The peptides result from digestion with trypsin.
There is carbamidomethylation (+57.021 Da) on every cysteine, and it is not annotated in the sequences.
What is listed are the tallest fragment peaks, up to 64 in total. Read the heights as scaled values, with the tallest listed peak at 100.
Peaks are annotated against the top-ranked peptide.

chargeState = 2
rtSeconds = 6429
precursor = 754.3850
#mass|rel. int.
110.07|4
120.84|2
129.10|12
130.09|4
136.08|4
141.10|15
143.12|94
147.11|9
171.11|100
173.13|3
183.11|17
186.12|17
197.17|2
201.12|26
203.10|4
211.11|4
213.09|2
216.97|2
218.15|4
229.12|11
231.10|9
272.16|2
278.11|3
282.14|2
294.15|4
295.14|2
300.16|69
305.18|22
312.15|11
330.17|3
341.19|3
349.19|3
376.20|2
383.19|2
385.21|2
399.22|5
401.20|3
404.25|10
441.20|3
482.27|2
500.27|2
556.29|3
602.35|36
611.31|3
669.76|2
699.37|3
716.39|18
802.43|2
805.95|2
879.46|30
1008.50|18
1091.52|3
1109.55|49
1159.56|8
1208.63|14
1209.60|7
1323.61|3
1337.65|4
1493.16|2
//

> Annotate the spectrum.
147.11,y1 +K
218.15,y2 +A
305.18,y3 +S
404.25,y4 +V
602.35,y6 +PT
716.39,y7 +N
879.46,y8 +Y
1008.50,y9 +E
1109.55,y10 +T
1337.65,y12 +EV
171.11,b2 +AV
300.16,b3 +E
399.22,b4 +V
500.27,b5 +T
129.10,y1-H2O
130.09,y1-NH3
201.12,y2-NH3
699.37,y7-NH3
282.14,b3-H2O
482.27,b5-H2O
611.31,b6-H2O
143.12,a2
272.16,a3
203.10,internal TE-CO
211.11,internal VE-H2O
213.09,internal TE-H2O
229.12,internal VE
231.10,internal TE
278.11,internal YN
312.15,internal EVT-H2O
330.17,internal EVT
385.21,internal PTVS
136.08,immonium Y

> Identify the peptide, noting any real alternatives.
AVEVTEYNPTVSAK
Match confidence: very strong, 99%

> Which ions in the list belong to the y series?
y1, y2, y3, y4, y6, y7, y8, y9, y10 and y12.

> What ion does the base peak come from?
The peak at m/z 171.11 is assigned to b2, which represents the first 2 residues (AV), charge 1+.